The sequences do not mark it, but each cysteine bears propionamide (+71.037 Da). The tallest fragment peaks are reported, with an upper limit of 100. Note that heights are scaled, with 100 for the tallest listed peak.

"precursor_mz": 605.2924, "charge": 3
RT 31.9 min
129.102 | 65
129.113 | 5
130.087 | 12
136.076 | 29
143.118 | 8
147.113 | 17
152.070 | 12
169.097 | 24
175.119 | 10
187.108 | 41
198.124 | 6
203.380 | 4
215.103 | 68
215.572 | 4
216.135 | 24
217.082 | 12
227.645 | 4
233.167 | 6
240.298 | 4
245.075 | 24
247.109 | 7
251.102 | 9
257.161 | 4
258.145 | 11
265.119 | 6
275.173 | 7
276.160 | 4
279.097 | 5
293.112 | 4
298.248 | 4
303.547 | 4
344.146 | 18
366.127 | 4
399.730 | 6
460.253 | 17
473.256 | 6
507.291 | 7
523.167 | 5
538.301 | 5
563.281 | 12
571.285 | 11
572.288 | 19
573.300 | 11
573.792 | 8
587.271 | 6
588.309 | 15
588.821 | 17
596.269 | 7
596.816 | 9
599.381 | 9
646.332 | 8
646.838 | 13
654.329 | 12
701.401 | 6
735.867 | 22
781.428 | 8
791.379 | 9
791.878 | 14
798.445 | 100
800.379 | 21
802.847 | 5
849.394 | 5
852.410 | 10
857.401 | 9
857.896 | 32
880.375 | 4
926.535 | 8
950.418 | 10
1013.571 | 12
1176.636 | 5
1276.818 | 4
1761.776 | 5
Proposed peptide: unassigned

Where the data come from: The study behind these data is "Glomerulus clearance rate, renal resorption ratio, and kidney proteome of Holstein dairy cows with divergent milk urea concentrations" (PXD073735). Species of origin: Bos taurus. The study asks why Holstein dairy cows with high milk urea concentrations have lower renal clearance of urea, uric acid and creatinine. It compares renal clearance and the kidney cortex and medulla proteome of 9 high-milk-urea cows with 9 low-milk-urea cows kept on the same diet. Experimental condition: strain: German Holstein; material: kidney cortex and medulla; medium: total mixed ration, 15% crude protein. The sample was digested using trypsin. Instrument used: Q Exactive HF.